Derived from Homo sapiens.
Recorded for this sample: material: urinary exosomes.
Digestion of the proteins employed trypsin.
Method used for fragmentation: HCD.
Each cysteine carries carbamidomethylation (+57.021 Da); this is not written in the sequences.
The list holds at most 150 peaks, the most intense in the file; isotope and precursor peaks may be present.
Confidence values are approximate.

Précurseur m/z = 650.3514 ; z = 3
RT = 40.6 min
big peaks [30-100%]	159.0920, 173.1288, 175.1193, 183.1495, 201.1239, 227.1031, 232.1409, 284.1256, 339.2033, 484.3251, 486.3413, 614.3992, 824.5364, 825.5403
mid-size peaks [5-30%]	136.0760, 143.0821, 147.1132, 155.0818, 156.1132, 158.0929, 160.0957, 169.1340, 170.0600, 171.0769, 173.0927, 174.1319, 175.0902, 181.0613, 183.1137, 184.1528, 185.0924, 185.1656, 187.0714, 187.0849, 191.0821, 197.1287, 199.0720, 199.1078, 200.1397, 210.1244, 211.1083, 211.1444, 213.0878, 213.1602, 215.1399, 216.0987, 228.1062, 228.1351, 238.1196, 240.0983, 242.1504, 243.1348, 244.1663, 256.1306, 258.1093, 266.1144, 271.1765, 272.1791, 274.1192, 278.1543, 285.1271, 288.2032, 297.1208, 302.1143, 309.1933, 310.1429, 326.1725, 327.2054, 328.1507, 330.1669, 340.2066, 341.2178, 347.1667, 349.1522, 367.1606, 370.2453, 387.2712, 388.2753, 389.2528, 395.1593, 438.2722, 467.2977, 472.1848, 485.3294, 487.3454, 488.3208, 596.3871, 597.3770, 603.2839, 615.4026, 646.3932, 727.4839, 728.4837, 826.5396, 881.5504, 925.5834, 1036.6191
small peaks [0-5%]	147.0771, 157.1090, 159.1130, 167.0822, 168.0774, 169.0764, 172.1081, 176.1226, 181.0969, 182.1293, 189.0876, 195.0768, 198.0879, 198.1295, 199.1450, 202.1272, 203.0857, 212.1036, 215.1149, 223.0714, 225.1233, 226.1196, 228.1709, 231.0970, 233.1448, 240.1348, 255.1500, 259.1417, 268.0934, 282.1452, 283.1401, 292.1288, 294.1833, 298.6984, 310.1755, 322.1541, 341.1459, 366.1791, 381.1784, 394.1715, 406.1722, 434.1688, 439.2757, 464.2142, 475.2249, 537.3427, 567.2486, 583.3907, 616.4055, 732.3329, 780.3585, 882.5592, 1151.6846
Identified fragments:
- 173.1288: a2
- 175.1193: y1
- 824.5364: y7
- 614.3992: y5
- 284.1256: internal-GPE
- 339.2033: internal-PIQ
- 201.1239: b2
- 825.5403: y7 iso1
- 486.3413: y4
- 727.4839: y6
- 387.2712: y3
- 271.1765: y2-NH3
- 158.0929: y1-NH3
- 288.2032: y2
- 266.1144: internal-GPE-H2O
- 615.4026: y5 iso1
- 597.3770: y5-NH3
- 438.2722: internal-PIQV
- 328.1507: internal-PET
- 183.1137: b2-H2O
- 174.1319: a2 iso1
- 285.1271: internal-GPE iso1
- 728.4837: y6 iso1
- 310.1429: internal-PET-H2O
- 925.5834: y8
- 327.2054: internal-QVV
- 826.5396: y7 iso2
- 487.3454: y4 iso1
- 272.1791: y2-NH3 iso1
- 388.2753: y3 iso1
- 341.2178: internal-IQV
- 370.2453: y3-NH3
- 330.1669: b3
- 1036.6191: y9-H2O
- 340.2066: internal-PIQ iso1
- 176.1226: y1 iso1
- 381.1784: internal-PEGP
- 537.3427: internal-PIQVV
- 341.1459: internal-GPEG
- 439.2757: internal-PIQV iso1
- 157.1090: y1-H2O
- 202.1272: b2 iso1
- 780.3585: b8-H2O
- 283.1401: internal-QGP
- 616.4055: y5 iso2
- 1151.6846: y10
Peptide: SLEQGPEGPETPIQVVLR 99%
Formula: C85H141N23O29 | Calculated monoisotopic mass: 1948.0266 Da | Organism: Homo sapiens